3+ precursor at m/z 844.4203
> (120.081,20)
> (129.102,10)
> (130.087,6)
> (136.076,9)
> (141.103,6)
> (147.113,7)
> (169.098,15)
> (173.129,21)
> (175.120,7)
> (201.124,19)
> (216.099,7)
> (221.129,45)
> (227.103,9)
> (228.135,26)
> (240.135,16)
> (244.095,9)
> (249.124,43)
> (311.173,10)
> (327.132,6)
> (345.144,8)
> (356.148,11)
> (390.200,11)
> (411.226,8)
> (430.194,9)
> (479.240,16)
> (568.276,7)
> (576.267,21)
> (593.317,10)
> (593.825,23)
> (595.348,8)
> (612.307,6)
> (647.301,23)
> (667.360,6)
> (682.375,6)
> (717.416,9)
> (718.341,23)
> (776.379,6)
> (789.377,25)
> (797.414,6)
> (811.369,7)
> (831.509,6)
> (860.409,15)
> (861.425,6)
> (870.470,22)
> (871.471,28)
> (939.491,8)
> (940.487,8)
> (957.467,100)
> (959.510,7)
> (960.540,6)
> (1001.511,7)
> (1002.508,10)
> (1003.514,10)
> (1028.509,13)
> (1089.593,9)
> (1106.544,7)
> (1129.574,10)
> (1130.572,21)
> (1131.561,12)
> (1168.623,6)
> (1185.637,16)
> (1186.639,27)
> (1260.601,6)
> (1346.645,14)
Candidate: SLNDLSLTITTGGETAPAAAAGEGGEK (confidence 0.90)
Modified residues: none; Monoisotopic mass: 2530.2399 Da; Cleavages seen: 11 of 26; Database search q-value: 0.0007
Fragment ions: 147.113 [y1 +K]; 390.200 [y4 +GGE]; 576.267 [y6 +GE]; 647.301 [y7 +A]; 718.341 [y8 +A]; 789.377 [y9 +A]; 860.409 [y10 +A]; 957.467 [y11 +P]; 479.240 [y11²⁺]; 1028.509 [y12 +A]; 201.124 [b2 +SL]; 430.194 [b4 +ND]; 129.102 [y1-H2O]; 130.087 [y1-NH3]; 612.307 [b6-H2O]; 173.129 [a2]; 216.099 [int TGG]; 240.135 [int APA]; 244.095 [int GGE]; 311.173 [int APAA]; 345.144 [int TGGE]

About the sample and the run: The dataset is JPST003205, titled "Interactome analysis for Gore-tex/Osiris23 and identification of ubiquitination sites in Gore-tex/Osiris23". The sample was obtained from Drosophila melanogaster. Experimental condition: strain: Schneider 2 (S2) cells; material: cultured cells; medium: Sf-900II serum-free medium. Proteins were subjected to digestion with trypsin.